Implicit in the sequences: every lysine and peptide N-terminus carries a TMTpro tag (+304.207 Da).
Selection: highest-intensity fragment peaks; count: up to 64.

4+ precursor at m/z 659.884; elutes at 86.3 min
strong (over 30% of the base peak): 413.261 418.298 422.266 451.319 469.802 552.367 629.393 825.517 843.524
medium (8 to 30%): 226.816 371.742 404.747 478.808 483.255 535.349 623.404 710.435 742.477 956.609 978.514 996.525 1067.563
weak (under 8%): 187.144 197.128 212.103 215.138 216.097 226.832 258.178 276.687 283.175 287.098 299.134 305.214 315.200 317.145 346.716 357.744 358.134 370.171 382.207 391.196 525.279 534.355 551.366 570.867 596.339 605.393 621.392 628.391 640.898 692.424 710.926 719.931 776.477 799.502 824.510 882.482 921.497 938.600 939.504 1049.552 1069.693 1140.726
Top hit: LPNITILATGGTIAGGGDSATK
Confidence: 99%
PTMs: only the fixed ones
Monoisotopic mass: 2635.5042 Da
Intensity explained: 58%
Bonds covered: 15 of 21
Specificity: one end was not made by the enzyme
Order taken from the database: P2-N3, T9-I13, G17-D18
Labelled peaks:
451.319: y1
552.367: y2
276.687: y2^2+
623.404: y3
710.435: y4
882.482: y6
939.504: y7
996.525: y8
1067.563: y9
418.298: b1
629.393: b3
742.477: b4
843.524: b5
956.609: b6
1069.693: b7
1140.726: b8
534.355: y2-H2O
605.393: y3-H2O
692.424: y4-H2O
346.716: y4-H2O^2+
921.497: y7-H2O
978.514: y8-H2O
1049.552: y9-H2O
525.279: y9-H2O^2+
825.517: b5-H2O
938.600: b6-H2O
187.144: internal IT-CO
197.128: internal IT-H2O
212.103: internal PN
215.138: internal IT
216.097: internal TGG
287.098: internal GGGD
317.145: internal TGGT
305.214: intact tag

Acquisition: Proteins were proteolysed with trypsin. Recorded on Orbitrap Fusion Lumos.